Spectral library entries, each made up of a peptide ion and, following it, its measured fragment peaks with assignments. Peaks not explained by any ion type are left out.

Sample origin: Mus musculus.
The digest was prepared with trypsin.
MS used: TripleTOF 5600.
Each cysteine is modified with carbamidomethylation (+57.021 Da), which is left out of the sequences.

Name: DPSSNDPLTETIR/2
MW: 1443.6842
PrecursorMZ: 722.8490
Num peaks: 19
185.096 6 a2
213.087 4 b2
300.125 6 b3
369.135 4 b4-H2O
387.147 8 b4
389.255 6 y3
501.199 6 b5
599.193 10 b6-NH3
616.227 16 b6
619.340 12 y5
665.337 6 y12^2
732.438 6 y6
826.364 6 b8
829.484 100 y7
944.513 18 y8
1058.574 38 y9
1145.579 22 y10
1214.583 8 y11-H2O
1232.624 21 y11
Estimated confidence: confident, 99%

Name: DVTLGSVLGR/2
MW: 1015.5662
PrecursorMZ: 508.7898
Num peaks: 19
187.106 19 a2
215.111 16 y2-NH3
232.137 4 y2
298.141 13 b3-H2O
316.156 13 b3
345.226 7 y3
401.750 5 y8^2
411.225 15 b4-H2O
429.240 6 b4
444.291 6 y4
486.261 2 b5
531.333 12 y5
570.339 6 y6-H2O
573.281 2 b6
588.341 100 y6
683.432 1 y7-H2O
701.437 28 y7
785.437 2 b8
802.481 46 y8
Estimated confidence: confident, 99%

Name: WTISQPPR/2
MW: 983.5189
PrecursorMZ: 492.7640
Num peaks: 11
159.094 17 imm. W
260.140 7 a2
270.120 13 b2-H2O
288.138 20 b2
369.228 43 y3
470.249 7 b4-H2O
497.277 18 y4
584.313 57 y5
616.303 8 b5
697.396 100 y6
798.438 43 y7
Estimated confidence: confident, 99%

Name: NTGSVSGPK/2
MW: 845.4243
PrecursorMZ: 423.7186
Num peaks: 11
188.104 7 a2
216.096 15 b2
244.166 6 y2
301.190 10 y3
388.218 17 y4
487.279 3 y5
574.323 17 y6
613.333 3 y7-H2O
631.338 100 y7
714.377 2 y8-H2O
732.395 13 y8
Estimated confidence: confident, 99%